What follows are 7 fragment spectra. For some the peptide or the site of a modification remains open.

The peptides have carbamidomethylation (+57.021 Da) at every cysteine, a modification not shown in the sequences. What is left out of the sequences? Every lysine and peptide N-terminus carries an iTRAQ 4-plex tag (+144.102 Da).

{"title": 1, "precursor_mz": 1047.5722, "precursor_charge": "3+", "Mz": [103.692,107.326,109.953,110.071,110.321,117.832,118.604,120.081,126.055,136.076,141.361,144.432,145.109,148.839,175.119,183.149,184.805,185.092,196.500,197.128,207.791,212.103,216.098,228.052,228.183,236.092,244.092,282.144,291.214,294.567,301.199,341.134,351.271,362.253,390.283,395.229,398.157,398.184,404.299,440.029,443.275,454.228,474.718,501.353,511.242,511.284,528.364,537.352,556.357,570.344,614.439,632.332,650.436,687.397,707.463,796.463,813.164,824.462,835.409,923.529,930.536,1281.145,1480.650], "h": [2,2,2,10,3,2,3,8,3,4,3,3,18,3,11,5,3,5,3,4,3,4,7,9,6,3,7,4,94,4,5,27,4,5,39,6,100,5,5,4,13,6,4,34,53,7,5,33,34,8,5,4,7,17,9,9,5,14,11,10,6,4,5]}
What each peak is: 291.214 = y1, 556.357 = b4, 501.353 = y3, 145.109 = tag ion, 687.397 = b5, 824.462 = b6, 443.275 = b3, 110.071 = imm. H, 923.529 = b7, 796.463 = a6, 120.081 = imm. F, 454.228 = int. PNEI, 395.229 = int. PPSL, 528.364 = a4, 404.299 = y2, 614.439 = y4, 136.076 = imm. Y, 282.144 = int. PPS
ID: IANLMHVPPSLFTEPNEISQYLPIK via the M+1 peak
Certainty: likely, 65%
Other possibilities: IANLMHVPPSLFTEPN(deam)EISQYLPIK (long shot, 20%); IANLMHVPPSLFTEPNEISQ(deam)YLPIK (long shot, 5%)
Either deamidation, or the instrument picked a heavier isotope.
Source protein: TIP41-like protein (Tiprl, Q8BH58)
Residues: 221-245

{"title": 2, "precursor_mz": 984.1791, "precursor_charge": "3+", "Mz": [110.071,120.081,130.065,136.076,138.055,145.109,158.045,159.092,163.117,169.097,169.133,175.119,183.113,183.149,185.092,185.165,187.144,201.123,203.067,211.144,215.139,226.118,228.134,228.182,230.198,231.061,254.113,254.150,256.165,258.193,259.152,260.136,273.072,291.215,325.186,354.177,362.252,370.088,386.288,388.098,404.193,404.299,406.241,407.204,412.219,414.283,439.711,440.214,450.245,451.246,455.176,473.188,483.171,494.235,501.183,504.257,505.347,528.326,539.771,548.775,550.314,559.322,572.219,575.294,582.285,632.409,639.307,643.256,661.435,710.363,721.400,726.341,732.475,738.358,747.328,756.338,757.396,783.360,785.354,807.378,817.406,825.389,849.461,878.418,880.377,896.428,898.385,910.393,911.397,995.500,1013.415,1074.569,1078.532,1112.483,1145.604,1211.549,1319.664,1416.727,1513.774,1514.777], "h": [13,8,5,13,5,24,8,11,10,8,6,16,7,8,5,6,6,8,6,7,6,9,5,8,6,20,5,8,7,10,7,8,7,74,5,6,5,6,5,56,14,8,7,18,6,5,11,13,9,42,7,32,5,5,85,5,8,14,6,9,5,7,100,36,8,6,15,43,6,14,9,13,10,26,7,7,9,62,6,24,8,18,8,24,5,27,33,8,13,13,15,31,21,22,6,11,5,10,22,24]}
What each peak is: 575.294 = b4, 1074.569 = y9, 896.428 = b7, 738.358 = b5, 807.378 = b6-H2O, 878.418 = b7-H2O, 145.109 = tag ion, 1514.777 = y14 isotope, 1513.774 = y14, 1078.532 = b9-H2O, 407.204 = b2, 825.389 = b6, 175.119 = y1, 710.363 = a5, 440.214 = int. PPSSA, 136.076 = imm. Y, 995.500 = b8, 1416.727 = y13, 757.396 = y14++, 721.400 = y6, 450.245 = y3, 849.461 = y7, 260.136 = b1, 120.081 = imm. F, 1145.604 = y10, 354.177 = int. PQQ, 1319.664 = y12, 504.257 = b3, 325.186 = int. VQP
ID: DFPAYSAVTLVQPPSSAPQQGTIFQR via the M+1 peak
Certainty: near certain, 98%
Modified residues: only the fixed ones
Share of listed intensity explained: 30%
Source protein: Stabilizer of axonemal microtubules 5 (Saxo5, G3XA23)
Residues: 36-61

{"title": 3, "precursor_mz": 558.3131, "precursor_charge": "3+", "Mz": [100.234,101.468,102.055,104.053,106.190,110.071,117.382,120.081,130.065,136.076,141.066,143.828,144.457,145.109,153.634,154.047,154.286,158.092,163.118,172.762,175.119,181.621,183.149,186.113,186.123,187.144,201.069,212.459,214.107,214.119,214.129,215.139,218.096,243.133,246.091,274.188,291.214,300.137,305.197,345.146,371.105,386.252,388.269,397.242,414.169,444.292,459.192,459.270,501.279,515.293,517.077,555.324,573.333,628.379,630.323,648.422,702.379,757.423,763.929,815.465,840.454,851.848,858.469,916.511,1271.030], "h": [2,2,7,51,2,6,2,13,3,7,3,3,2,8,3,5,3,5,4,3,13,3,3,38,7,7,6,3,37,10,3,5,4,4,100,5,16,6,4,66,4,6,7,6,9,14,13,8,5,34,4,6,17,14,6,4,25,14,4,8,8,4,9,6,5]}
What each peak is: 515.293 = b4, 702.379 = y6, 573.333 = y5, 444.292 = y4, 628.379 = b5, 757.423 = b6, 175.119 = y1, 858.469 = b7, 145.109 = tag ion, 840.454 = b7-H2O, 815.465 = y7, 102.055 = imm. E, 386.252 = b3, 555.324 = y5-H2O, 916.511 = y8, 274.188 = y2, 158.092 = y1-NH3
ID: LGAEIETLEEGLVR
Certainty: near certain, 99%
Modified residues: only the fixed ones
Mass error: +0.6 ppm
Share of listed intensity explained: 28%
Source protein: Thioredoxin domain-containing protein 2 (Txndc2, Q6P902)
Residues: 400-413

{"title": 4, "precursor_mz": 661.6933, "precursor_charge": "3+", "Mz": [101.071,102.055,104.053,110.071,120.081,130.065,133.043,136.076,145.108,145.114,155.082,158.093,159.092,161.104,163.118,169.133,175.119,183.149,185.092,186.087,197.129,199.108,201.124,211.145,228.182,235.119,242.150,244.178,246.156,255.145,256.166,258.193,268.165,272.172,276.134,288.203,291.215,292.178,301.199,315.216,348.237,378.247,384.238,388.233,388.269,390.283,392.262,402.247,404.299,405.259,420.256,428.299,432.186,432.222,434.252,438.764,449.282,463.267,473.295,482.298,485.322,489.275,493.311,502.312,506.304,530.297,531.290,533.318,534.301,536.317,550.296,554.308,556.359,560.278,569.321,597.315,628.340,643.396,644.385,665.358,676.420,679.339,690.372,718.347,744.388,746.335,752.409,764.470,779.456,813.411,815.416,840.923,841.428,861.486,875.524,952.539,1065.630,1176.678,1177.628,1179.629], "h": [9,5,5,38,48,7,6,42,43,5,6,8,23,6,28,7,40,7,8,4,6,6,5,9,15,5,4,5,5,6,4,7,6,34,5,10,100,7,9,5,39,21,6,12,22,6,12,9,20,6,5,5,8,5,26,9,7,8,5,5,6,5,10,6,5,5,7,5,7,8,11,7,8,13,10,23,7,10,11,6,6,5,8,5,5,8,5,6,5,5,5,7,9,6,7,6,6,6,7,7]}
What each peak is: 291.215 = y1, 120.081 = imm. F, 145.108 = tag ion, 378.247 = y2, 101.071 = imm. Q, 536.317 = y4, 556.359 = b4, 449.282 = y3, 665.358 = y5, 244.178 = b1, 102.055 = imm. E, 428.299 = b3, 315.216 = b2
ID: VALQFTGLGGQ(deam)TESASK
Certainty: likely, 70%
Other possibilities: VALQFTGLGGQTESASK via the M+1 peak (long shot, 20%)
Either deamidation, or the instrument picked a heavier isotope.
Source protein: CST complex subunit CTC1 (Ctc1, Q5SUQ9)
Residues: 1112-1128

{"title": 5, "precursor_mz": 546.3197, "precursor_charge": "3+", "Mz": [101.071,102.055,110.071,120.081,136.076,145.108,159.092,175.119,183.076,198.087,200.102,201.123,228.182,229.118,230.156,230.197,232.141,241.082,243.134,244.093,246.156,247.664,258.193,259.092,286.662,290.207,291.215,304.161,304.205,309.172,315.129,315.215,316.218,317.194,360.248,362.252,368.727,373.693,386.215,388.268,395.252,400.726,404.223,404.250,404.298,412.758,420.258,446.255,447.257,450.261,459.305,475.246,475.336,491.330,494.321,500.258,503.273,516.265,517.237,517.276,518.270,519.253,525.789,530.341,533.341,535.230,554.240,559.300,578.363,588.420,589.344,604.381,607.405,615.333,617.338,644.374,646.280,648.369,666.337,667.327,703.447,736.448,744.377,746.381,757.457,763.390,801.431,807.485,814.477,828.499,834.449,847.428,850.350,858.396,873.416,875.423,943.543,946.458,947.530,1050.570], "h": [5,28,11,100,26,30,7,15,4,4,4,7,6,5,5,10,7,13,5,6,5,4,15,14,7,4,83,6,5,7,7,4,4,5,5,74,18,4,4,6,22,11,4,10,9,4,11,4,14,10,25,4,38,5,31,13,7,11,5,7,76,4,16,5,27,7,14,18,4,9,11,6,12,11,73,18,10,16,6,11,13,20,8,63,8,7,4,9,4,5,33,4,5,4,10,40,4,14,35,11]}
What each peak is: 291.215 = y1, 362.252 = y2, 145.108 = tag ion, 136.076 = imm. Y, 459.305 = y3, 644.374 = b5, 757.457 = b6, 530.341 = y4, 230.156 = y3++, 828.499 = b7
ID: VIATDLANYAPAK via the M+2 peak
Certainty: near certain, 98%
Modified residues: only the fixed ones
Share of listed intensity explained: 19%
Source protein: Sec1 family domain-containing protein 2 (Scfd2, Q8BTY8)
Residues: 245-257

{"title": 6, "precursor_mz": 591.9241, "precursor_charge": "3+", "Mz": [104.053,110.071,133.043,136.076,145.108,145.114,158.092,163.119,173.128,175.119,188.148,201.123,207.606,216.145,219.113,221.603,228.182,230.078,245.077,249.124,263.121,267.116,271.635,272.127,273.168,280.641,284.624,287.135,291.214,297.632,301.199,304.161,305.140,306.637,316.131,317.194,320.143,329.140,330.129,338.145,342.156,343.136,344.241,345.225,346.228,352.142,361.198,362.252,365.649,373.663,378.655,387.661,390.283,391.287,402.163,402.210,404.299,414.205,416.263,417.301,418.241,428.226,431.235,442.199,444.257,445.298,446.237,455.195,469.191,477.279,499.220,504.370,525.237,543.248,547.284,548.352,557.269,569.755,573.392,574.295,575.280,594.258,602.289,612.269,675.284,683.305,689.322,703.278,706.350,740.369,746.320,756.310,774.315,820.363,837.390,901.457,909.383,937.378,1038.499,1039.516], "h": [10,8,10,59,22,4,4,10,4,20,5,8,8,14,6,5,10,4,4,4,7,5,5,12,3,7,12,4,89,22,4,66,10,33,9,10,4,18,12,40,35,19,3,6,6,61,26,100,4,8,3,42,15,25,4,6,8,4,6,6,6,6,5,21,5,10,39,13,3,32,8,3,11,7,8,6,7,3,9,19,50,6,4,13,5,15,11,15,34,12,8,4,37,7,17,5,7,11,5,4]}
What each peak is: 362.252 = y2, 291.214 = y1, 352.142 = b4++, 136.076 = imm. Y, 575.280 = y4-NH3, 387.661 = b5++, 774.315 = b5, 706.350 = y5, 477.279 = y3, 145.108 = tag ion, 442.199 = b2, 343.136 = b4-H2O++, 574.295 = y4-H2O, 837.390 = y6, 703.278 = b4, 272.127 = b3++, 937.378 = b6, 689.322 = y5-NH3, 525.237 = b3-H2O, 305.140 = b1, 133.043 = imm. C(cam), 104.053 = imm. M, 110.071 = imm. H, 746.320 = a5, 543.248 = b3, 263.121 = b3-H2O++, 909.383 = a6, 820.363 = y6-NH3, 345.225 = y2-NH3, 675.284 = a4, 221.603 = b2++, 414.205 = a2, 230.078 = int. ND, 756.310 = b5-H2O, 378.655 = b5-H2O++, 344.241 = y2-H2O, 469.191 = b6++
ID: CHTCAYMNDDAK
Certainty: near certain, 99%
Modified residues: only the fixed ones
Mass error: -1.1 ppm
Share of listed intensity explained: 52%
Source protein: Acrosomal protein SP-10 (Acrv1, P50289)
Residues: 186-197

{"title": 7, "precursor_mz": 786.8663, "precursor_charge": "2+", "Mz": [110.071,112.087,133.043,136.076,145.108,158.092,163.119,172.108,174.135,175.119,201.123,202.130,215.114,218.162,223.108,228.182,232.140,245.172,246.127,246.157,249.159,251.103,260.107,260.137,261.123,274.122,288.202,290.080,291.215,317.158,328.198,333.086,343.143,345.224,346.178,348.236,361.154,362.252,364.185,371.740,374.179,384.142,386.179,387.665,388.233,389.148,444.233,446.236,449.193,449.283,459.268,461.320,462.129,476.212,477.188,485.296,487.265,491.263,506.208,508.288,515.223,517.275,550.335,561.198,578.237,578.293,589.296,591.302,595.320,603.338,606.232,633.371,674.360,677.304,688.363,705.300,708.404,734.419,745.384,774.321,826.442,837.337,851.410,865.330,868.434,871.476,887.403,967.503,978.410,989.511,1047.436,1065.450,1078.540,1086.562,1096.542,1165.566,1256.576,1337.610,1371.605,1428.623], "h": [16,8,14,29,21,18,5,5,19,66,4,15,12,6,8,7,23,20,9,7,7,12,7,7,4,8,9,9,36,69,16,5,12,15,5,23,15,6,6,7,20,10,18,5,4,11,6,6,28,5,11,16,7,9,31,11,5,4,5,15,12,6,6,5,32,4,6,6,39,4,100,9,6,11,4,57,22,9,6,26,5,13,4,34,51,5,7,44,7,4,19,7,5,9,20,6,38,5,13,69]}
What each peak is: 606.232 = b4, 317.158 = b2, 175.119 = y1, 705.300 = b5, 868.434 = y7, 967.503 = y8, 595.320 = y5, 1256.576 = y10, 865.330 = b6, 578.237 = a4, 477.188 = b3, 136.076 = imm. Y, 449.193 = a3, 232.140 = y2, 708.404 = y6, 145.108 = tag ion, 1096.542 = y9, 174.135 = a1, 1047.436 = b8-H2O, 158.092 = y1-NH3, 328.198 = y3-NH3, 202.130 = b1, 345.224 = y3, 508.288 = y4, 361.154 = int. CIS, 133.043 = imm. C(cam), 1371.605 = y11, 837.337 = a6, 215.114 = y2-NH3, 343.143 = int. CIS-H2O, 251.103 = int. SY, 677.304 = y11-H2O++, 389.148 = int. CEV, 290.080 = int. CE, 246.127 = int. CI-CO, 112.087 = imm. R-NH3, 223.108 = int. SY-CO, 274.122 = int. CI, 1065.450 = b8, 260.107 = int. VC, 978.410 = b7, 364.185 = int. ISY, 346.178 = int. ISY-H2O, 1078.540 = y9-H2O, 201.123 = int. IS, 851.410 = y7-NH3, 578.293 = y5-NH3, 491.263 = y4-NH3
ID: GDCEVCISYLGR
Certainty: near certain, 99%
Modified residues: only the fixed ones
Mass error: -0.9 ppm
Share of listed intensity explained: 66%
Source protein: Mesencephalic astrocyte-derived neurotrophic factor (Manf, Q9CXI5)
Residues: 25-36

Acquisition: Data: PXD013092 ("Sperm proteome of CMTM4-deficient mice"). Sample origin: Mus musculus. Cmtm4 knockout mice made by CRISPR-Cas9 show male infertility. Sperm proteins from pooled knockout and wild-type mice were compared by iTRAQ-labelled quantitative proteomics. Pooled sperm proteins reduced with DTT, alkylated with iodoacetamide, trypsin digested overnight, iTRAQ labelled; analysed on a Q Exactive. Experimental condition: material: sperm; itraq mix: Cmtm4 knockout and wild type. Proteins were proteolysed with trypsin. The peptides were measured on Q Exactive.